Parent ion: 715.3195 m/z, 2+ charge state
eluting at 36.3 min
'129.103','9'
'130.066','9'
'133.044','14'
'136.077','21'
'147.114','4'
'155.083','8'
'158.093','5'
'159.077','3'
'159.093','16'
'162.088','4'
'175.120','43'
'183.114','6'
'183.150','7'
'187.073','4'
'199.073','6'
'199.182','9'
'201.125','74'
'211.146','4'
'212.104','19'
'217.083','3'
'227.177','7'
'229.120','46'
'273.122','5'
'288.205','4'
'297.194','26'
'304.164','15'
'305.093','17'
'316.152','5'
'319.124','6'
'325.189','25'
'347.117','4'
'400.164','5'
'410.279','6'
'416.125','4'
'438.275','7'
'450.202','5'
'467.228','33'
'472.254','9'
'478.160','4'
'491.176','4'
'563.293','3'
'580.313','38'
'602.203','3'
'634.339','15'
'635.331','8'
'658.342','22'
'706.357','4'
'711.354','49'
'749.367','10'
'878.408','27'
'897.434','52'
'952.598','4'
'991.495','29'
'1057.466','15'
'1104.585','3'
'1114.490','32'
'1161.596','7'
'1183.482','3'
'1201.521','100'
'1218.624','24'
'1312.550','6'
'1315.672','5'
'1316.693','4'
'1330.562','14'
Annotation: imm C(cam) at 133.04; imm Y at 136.08; y1-17 at 158.09; imm W at 159.09; y1 at 175.12; internal-ES-18 at 199.07; a2 at 201.13; internal-ES at 217.08; b2 at 229.12; y2 at 304.16; internal-SGC[+57.0215] at 305.09; b3 at 316.15; internal-C[+57.0215]W-28 at 319.12; internal-C[+57.0215]W at 347.12; y3-17 at 450.20; y3 at 467.23; internal-C[+57.0215]WM at 478.16; internal-SGC[+57.0215]W at 491.18; y4 at 580.31; y5 at 711.35; y6 at 897.43; y7 at 1057.47; y8 at 1114.49; y9 at 1201.52; y10-18 at 1312.55; y10 at 1330.56
Peptide matches:
1. VESGC[+57.0215]WMLYER (50%)
2. VESGC[+57.0215]WMIYER (50%)
Mass alone cannot separate the I and L versions.

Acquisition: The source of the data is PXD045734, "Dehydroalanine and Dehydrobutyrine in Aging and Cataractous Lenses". The sample derives from Homo sapiens. Conditions of this sample: material: lens fiber cells; extract: urea-insoluble fraction. Proteolysis: trypsin. Mass spectrometer Q Exactive, fragmentation HCD.